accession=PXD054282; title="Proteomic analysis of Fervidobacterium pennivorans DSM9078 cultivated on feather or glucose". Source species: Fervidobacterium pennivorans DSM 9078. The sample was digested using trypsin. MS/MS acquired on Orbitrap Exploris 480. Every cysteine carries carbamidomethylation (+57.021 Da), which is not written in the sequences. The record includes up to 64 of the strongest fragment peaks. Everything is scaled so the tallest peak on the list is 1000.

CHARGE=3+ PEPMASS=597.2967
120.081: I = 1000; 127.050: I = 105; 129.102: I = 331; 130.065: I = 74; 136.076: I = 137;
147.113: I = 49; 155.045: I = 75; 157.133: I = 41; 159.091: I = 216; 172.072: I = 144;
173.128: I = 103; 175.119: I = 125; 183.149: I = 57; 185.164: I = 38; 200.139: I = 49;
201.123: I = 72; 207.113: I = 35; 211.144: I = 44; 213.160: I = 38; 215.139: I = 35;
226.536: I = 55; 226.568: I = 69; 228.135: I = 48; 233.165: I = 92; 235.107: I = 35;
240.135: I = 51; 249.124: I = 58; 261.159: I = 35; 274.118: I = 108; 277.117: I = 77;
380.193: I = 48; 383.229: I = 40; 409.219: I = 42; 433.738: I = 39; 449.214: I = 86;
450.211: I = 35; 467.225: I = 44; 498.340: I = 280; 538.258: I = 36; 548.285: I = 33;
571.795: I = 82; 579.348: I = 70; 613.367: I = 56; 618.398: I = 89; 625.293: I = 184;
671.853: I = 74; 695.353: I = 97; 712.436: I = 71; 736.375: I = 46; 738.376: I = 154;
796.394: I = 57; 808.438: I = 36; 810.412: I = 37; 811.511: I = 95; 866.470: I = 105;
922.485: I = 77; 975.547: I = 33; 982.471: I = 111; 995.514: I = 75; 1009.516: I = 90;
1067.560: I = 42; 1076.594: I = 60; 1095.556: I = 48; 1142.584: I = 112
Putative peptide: GNFESIFEKISEAYR 99%
Molecular formula: C81H120N20O26
Monoisotopic mass: 1788.8683 Da
Mass error: +0.0 ppm
Matched intensity: 49%
Backbone bonds with an ion: 11 of 14
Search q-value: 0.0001
From protein: Galactokinase (Ferpe_0844, H9UBR7)
Taxon: Fervidobacterium pennivorans
Measured neutral mass: 1788.868 Da
Peak labels:
* 120.081 = F immonium
* 136.076 = Y immonium
* 155.045 = b2-17
* 172.072 = b2
* 173.128 = int SI-28
* 175.119 = y1
* 201.123 = int SI
* 207.113 = int AY-28
* 233.165 = int IF-28
* 235.107 = int AY
* 249.124 = int FE-28
* 261.159 = int IF
* 277.117 = int FE
* 409.219 = y3
* 433.738 = y7(2+)
* 538.258 = y4
* 571.795 = y9(2+)
* 625.293 = y5
* 671.853 = y11(2+)
* 736.375 = y12(2+)
* 738.376 = y6
* 866.470 = y7
* 995.514 = y8
* 1142.584 = y9